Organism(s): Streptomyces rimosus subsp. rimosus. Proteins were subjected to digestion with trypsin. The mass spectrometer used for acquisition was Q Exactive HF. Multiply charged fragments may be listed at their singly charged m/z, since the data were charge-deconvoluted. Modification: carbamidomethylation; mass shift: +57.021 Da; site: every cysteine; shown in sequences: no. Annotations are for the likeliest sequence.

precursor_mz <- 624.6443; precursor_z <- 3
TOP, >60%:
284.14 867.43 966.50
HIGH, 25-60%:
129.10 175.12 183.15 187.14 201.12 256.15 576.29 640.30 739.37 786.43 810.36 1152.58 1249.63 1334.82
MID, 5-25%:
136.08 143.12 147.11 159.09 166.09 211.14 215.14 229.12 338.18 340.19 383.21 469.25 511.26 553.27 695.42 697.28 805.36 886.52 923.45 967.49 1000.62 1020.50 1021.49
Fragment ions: b9 at 966.50, a2 at 201.12, y1 at 175.12, b2 at 229.12, y7 at 805.36
Top candidate: EVVPELLADTGSDEEIR
Est. probability: 90%
PTMs: none
Calculated monoisotopic mass: 1870.9160 Da
Mass error: -2.6 ppm
Share of listed intensity explained: 16%
Backbone bonds with an ion: 4 of 16
Protein match: protein-glutamate O-methyltransferase (cheR, A0ABY3YYG0)
Taxon: Streptomyces rimosus
Order not shown by the fragments: E1-V2, V3-D9, G11-I16